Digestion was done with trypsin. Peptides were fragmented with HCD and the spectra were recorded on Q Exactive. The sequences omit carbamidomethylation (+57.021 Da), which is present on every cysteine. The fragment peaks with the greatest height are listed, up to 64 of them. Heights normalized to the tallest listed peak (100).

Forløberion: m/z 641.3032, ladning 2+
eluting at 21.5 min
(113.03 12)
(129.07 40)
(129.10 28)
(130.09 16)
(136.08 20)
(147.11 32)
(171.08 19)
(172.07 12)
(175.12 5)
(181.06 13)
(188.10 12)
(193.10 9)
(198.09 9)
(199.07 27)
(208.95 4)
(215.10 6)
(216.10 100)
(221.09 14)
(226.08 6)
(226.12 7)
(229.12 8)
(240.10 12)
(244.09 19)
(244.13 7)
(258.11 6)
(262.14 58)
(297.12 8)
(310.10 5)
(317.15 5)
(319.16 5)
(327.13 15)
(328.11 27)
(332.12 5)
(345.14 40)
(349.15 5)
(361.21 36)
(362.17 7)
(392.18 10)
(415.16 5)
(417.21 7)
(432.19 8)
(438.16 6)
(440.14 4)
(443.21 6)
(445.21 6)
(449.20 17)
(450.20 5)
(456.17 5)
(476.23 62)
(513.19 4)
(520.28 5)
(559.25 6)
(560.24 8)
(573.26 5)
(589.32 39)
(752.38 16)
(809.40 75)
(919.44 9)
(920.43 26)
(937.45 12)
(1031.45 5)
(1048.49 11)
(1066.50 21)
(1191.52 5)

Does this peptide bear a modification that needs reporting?
Modifications to report: none.

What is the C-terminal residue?
That is lysine (K).

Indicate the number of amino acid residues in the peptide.
Residues: 11.

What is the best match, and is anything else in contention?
{"TNEQGYIDVDK": "99%"}

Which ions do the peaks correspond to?
147.11 y1 +K
262.14 y2 +D
361.21 y3 +V
476.23 y4 +D
589.32 y5 +I
752.38 y6 +Y
809.40 y7 +G
937.45 y8 +Q
1066.50 y9 +E
216.10 b2 +TN
345.14 b3 +E
129.10 y1-H2O
130.09 y1-NH3
244.13 y2-H2O
919.44 y8-H2O
920.43 y8-NH3
1048.49 y9-H2O
198.09 b2-H2O
199.07 b2-NH3
327.13 b3-H2O
328.11 b3-NH3
456.17 b4-NH3
513.19 b5-NH3
188.10 a2
317.15 a3
193.10 int GY-CO
215.10 int DV
221.09 int GY
226.08 int NE-H2O
229.12 int ID
240.10 int EQ-H2O
244.09 int NE
258.11 int EQ
349.15 int QGY
392.18 int YID
443.21 int IDVD
449.20 int GYID
136.08 imm. Y

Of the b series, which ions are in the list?
b2 and b3.

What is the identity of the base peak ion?
The peak at m/z 216.10 comes from b2, that is, the first 2 residues (TN), charge 1+.

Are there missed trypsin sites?
No missed cleavages.